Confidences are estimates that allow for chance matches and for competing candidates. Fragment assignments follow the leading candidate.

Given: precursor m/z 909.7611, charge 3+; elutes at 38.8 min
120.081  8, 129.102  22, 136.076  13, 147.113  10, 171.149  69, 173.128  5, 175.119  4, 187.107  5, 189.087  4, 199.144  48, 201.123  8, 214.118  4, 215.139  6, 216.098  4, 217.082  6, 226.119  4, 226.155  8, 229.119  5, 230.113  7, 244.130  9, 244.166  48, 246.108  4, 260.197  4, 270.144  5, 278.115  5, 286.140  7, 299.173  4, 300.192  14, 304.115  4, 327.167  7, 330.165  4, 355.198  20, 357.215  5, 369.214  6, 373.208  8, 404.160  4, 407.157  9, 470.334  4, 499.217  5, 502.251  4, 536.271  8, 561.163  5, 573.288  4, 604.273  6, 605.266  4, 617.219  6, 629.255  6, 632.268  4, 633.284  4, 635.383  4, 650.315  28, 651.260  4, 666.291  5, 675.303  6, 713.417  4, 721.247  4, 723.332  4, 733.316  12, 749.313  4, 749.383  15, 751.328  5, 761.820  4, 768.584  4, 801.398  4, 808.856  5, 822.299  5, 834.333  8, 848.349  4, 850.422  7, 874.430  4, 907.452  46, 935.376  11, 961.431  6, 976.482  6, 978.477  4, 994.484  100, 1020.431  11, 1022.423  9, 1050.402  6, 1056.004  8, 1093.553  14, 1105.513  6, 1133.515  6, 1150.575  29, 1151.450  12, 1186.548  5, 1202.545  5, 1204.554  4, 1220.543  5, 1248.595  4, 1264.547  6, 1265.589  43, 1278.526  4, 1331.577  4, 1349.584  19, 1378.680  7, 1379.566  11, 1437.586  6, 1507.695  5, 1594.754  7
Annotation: 129.10 is y1-H2O+ | 136.08 is Imm-Y | 147.11 is y1+ | 171.15 is a2+ | 173.13 is int. VT-CO | 187.11 is y3++ | 189.09 is int. TS | 199.14 is b2+ | 201.12 is int. VT | 214.12 is int. VN | 217.08 is int. SE | 226.16 is y2-H2O+ | 229.12 is int. DL | 244.13 is int. KD | 244.17 is y2+ | 246.11 is int. SGT | 278.12 is int. NY | 286.14 is int. IDG | 300.19 is b3+ | 304.12 is int. TSD | 330.17 is int. LSE | 355.20 is y3-H2O+ | 357.22 is int. KDL | 369.21 is b4-H2O+ | 373.21 is y3+ | 404.16 is int. N[Deamidated]C[Carbamidomethyl]K | 407.16 is int. NYE | 502.25 is b5+ | 536.27 is y4+ | 633.28 is y5-NH3+ | 650.32 is y5+ | 666.29 is b12-H2O++ | 675.30 is b12++ | 723.33 is b13-NH3++ | 749.38 is y6+ | 808.86 is b15-H2O++ | 907.45 is y8+ | 976.48 is y9-H2O+ | 994.48 is y9+ | 1020.43 is b9+ | 1056.00 is y19++ | 1093.55 is y10+ | 1105.51 is a10+ | 1133.52 is b10+ | 1150.58 is y11+ | 1202.55 is b11-H2O+ | 1220.54 is b11+ | 1331.58 is b12-H2O+ | 1349.58 is b12+ | 1378.68 is y13+ | 1594.75 is y15+
Call: VVTSDN[Deamidated]C[Carbamidomethyl]KDLSEIDGVSGTVNYEPK - 0.98
PTMs: deamidation on N6 and carbamidomethylation on C7
Molecular formula: C114H183N29O46S
Monoisotopic mass: 2726.2593 Da
Precursor mass error: +0.8 ppm
Observed mass: 2726.261 Da
Order not shown by the fragments: S4-D5, C7-D9, I13-D14, G18-T19

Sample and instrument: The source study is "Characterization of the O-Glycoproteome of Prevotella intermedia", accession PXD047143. The sample originates from Prevotella intermedia ATCC 25611 = DSM 20706. Experimental condition: strain: ATCC 25611. Peptides were generated by digestion with trypsin. Run on Orbitrap Fusion Lumos.